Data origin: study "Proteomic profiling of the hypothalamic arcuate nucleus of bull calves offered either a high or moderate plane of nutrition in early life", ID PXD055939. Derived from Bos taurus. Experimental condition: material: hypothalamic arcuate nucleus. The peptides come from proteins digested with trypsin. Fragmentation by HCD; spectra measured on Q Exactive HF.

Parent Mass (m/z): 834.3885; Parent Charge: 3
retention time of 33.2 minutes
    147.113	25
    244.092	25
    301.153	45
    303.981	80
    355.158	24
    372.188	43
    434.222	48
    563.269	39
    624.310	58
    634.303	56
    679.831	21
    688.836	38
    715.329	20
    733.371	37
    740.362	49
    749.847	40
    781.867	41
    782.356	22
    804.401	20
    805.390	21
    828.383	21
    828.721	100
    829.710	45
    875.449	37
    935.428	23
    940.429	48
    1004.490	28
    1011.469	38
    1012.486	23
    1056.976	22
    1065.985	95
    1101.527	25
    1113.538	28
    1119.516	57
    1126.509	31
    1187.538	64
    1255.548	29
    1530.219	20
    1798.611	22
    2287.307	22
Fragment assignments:
147.11 y1 +K
434.22 y4 +GTE
563.27 y5 +E
634.30 y6 +A
733.37 y7 +V
804.40 y8 +A
875.45 y9 +A
1004.49 y10 +E
1119.52 y11 +D
624.31 y12++ +K
688.84 y13++ +E
301.15 b3 +KGD
372.19 b4 +A
740.36 b8
940.43 b10 +AE
1011.47 b11 +A
1101.53 y11-H2O
679.83 y13-H2O++
1056.98 y21-NH3++
355.16 b4-NH3
828.38 precursor-H2O+++
828.72 precursor-NH3+++
244.09 internal NE
Leading candidate: KGDAPAAEAEANEKDEAAVAEGTEK - 0.90
Molecular formula: C102H165N29O44; Theoretical neutral mass: 2500.1565 Da; Share of listed intensity explained: 59%; Species: Bos taurus; Observed mass: 2500.144 Da